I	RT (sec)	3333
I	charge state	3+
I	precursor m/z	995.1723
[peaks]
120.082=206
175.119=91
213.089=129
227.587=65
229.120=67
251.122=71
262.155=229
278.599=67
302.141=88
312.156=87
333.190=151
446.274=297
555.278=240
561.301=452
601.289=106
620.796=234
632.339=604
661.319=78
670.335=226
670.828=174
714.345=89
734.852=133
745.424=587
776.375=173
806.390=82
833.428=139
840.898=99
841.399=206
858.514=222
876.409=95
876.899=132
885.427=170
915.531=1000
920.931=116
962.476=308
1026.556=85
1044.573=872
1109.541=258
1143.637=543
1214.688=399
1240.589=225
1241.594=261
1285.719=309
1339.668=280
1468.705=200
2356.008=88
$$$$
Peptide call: FTTRNNVEFMVETEAAVEGLLADLASR
ID confidence: confident, 99%
Calculated monoisotopic mass: 2982.4757 Da | Matched intensity: 90% | Backbone bonds with an ion: 19 of 26 | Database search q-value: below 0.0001 | Neutral mass: 2982.495 Da
Labelled peaks: 175.12 is y1+ +R | 262.16 is y2+ +S | 333.19 is y3+ +A | 446.27 is y4+ +L | 561.30 is y5+ +D | 632.34 is y6+ +A | 745.42 is y7+ +L | 858.51 is y8+ +L | 915.53 is y9+ +G | 1044.57 is y10+ +E | 1143.64 is y11+ +V | 1214.69 is y12+ +A | 1285.72 is y13+ +A | 833.43 is b7+ | 962.48 is b8+ +E | 1109.54 is b9+ +F | 555.28 is b9++ | 1240.59 is b10+ +M | 620.80 is b10++ | 1339.67 is b11+ +V | 670.34 is b11++ | 1468.71 is b12+ +E | 734.85 is b12++ | 885.43 is b15++ +TEA | 920.93 is b16++ +A | 1026.56 is y10-H2O+ | 661.32 is b11-H2O++ | 776.38 is b13-H2O++ | 840.90 is b14-H2O++ | 841.40 is b14-NH3++ | 876.41 is b15-H2O++ | 876.90 is b15-NH3++ | 229.12 is int. VE | 120.08 is imm. F | 1241.59 is b10+ M+1

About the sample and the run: Conditions of this sample: material: cells; genotype: wild type; treatment: electron donor: ethanol; dose: 20 mM; medium: sulfate basal medium with cobalt and vitamin B12; time: mid-exponential phase. Proteins were proteolysed with trypsin. Fragmentation: HCD; instrument: Orbitrap Exploris 480.